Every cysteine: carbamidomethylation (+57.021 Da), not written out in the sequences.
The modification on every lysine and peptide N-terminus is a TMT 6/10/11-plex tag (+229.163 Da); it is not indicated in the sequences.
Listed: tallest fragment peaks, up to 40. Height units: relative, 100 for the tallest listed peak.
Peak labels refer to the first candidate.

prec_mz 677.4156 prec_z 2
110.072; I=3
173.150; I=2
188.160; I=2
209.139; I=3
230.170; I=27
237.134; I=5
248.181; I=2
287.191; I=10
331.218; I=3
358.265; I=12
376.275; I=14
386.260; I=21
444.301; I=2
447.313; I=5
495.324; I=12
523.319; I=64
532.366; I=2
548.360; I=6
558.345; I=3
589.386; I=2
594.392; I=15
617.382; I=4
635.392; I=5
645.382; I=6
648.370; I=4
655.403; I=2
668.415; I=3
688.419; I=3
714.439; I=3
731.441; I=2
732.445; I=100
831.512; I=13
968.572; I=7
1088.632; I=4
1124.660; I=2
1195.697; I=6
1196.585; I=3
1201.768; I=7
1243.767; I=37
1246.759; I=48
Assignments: 376.275 -> y1, 447.313 -> y2, 548.360 -> y3, 635.392 -> y4, 732.445 -> y5, 831.512 -> y6, 968.572 -> y7, 287.191 -> b1, 386.260 -> b2, 523.319 -> b3, 617.382 -> y4-18, 714.439 -> y5-18, 358.265 -> a2, 495.324 -> a3, 668.415 -> parent-18^2, 209.139 -> int VH-28, 237.134 -> int VH, 110.072 -> immonium H, 230.170 -> intact tag
Putative peptide: GVHVPSTAK
Estimated confidence: confident, 99%
Modifications: only the fixed ones
Molecular formula: C55[13C]8H106N14[15N]2O16
Monoisotopic mass: 1352.8182 Da
Mass error: -1.1 ppm
Share of listed intensity explained: 67%
Bond coverage: 8 of 8
From protein: Threonine--tRNA ligase (thrS, P67584)
Organism: Staphylococcus aureus
Measured neutral mass: 1352.817 Da

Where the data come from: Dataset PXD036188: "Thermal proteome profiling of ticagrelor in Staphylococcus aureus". The sample was sourced from Staphylococcus aureus. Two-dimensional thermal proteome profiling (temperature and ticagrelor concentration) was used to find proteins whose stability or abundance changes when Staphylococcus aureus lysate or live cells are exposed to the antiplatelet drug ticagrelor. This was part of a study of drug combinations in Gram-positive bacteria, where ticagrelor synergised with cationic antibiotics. Enzyme used for proteolysis: trypsin. Analysis was carried out on Q Exactive.